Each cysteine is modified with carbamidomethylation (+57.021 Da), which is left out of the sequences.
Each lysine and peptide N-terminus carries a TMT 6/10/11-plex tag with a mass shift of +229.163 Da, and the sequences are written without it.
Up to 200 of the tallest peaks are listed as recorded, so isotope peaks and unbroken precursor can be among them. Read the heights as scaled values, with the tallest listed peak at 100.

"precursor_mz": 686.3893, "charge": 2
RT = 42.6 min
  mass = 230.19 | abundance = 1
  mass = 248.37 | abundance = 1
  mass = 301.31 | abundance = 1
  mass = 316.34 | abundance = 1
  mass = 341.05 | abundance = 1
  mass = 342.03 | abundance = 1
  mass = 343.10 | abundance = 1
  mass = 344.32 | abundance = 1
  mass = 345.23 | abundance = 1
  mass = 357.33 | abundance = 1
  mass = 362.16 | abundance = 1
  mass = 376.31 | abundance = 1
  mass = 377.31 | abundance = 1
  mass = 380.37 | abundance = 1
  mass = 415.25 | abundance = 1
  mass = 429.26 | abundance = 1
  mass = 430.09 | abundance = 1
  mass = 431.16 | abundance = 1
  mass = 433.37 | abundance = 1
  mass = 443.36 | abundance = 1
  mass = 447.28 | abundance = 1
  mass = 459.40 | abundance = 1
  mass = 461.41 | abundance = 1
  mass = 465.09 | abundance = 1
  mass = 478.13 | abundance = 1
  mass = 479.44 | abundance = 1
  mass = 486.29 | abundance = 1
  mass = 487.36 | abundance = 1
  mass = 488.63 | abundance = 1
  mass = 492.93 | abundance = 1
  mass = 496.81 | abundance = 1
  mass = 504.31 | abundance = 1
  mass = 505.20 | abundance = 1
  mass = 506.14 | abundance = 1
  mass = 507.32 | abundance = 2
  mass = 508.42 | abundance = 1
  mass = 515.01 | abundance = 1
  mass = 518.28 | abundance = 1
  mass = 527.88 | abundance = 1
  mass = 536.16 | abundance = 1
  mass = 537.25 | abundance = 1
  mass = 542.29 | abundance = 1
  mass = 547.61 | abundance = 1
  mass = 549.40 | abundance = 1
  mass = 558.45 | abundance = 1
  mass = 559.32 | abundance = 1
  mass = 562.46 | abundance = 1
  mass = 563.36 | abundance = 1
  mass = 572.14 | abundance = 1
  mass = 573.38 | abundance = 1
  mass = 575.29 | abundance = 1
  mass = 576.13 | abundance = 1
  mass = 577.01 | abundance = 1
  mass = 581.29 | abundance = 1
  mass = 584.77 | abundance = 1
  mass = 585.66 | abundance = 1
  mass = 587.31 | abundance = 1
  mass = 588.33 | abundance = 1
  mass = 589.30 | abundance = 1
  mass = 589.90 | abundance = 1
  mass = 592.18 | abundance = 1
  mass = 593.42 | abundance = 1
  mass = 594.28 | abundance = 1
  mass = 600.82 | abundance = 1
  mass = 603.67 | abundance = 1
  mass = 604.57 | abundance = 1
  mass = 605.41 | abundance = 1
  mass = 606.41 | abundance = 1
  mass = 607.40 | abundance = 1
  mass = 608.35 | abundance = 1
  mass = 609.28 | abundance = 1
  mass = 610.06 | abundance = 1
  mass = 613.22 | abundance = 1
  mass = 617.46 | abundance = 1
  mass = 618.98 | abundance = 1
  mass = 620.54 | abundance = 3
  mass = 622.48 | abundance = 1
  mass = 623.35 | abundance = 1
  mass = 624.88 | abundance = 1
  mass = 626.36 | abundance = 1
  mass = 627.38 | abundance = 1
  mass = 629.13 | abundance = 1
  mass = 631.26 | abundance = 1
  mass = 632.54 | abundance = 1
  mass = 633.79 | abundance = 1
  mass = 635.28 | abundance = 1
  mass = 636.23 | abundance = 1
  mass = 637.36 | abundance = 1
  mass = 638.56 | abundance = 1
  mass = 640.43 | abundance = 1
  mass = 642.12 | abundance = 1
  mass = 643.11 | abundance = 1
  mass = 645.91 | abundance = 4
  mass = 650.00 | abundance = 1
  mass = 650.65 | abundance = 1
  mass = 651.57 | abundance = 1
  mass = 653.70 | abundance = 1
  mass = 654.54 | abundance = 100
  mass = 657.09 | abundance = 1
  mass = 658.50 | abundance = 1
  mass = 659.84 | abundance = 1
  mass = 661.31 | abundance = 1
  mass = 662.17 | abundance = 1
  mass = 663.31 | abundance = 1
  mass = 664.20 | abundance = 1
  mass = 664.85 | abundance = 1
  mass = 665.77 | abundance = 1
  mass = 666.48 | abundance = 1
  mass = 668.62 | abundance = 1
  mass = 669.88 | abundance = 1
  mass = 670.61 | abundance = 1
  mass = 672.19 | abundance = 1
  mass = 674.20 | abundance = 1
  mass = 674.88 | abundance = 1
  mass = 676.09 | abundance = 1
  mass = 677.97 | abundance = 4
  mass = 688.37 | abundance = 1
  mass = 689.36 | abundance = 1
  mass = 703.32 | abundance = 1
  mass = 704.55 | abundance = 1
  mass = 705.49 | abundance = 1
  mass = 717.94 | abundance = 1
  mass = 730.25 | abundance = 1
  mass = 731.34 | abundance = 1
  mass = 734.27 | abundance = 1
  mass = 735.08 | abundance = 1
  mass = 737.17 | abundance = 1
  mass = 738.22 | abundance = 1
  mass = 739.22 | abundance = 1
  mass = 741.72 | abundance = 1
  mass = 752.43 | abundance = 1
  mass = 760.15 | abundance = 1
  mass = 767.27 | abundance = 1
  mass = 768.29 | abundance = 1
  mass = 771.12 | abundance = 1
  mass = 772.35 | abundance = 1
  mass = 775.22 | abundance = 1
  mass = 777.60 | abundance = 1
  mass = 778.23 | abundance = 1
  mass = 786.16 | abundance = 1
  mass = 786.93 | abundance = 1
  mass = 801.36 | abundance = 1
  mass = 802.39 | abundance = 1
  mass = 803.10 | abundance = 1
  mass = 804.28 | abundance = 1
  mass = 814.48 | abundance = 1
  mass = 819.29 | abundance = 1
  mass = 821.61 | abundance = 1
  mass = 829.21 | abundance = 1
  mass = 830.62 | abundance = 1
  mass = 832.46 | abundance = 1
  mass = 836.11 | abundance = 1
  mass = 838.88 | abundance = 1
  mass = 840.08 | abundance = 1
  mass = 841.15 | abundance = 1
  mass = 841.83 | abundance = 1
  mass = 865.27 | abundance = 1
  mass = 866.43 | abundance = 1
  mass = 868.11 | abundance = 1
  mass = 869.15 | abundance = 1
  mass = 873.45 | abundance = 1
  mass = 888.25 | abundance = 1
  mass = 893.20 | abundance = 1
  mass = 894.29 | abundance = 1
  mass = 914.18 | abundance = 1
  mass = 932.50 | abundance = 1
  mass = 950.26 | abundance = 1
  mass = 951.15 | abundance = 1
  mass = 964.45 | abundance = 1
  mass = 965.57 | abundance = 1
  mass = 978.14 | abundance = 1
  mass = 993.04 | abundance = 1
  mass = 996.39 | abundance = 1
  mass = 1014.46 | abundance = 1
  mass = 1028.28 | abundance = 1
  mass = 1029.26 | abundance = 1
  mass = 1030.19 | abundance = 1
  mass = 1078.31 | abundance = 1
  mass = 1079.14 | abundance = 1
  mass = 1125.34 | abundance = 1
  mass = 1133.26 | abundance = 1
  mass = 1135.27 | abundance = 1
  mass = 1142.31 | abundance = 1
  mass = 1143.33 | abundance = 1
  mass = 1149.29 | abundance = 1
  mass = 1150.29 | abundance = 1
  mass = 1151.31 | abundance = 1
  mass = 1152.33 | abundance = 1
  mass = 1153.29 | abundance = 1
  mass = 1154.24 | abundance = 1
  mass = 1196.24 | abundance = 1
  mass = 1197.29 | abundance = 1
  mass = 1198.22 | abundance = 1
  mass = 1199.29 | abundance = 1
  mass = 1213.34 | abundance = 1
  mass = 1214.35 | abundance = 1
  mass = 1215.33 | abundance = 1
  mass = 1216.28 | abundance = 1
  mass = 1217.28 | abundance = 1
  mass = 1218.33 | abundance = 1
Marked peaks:
ion	m/z
b(3) +NYI	620.54
Leading candidate: NYIM(+15.99)TQK (0.90)
Precursor error: +0.5 ppm | Bonds covered: 1 of 6 | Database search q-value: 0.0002 | Taxon: Homo sapiens | Observed mass: 1370.764 Da

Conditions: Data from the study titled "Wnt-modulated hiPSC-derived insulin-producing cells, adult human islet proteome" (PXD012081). Taxonomy: Homo sapiens. Sample details: run type: fraction series; material: hiPSC-derived pancreatic endocrine cells and adult pancreatic islets (mixed in TMT pool); extract: basic pH reversed-phase peptide fraction. Proteins were proteolysed with trypsin. These are CID spectra acquired on Orbitrap Fusion. Fragments were measured at unit resolution, so match them within 0.5 m/z.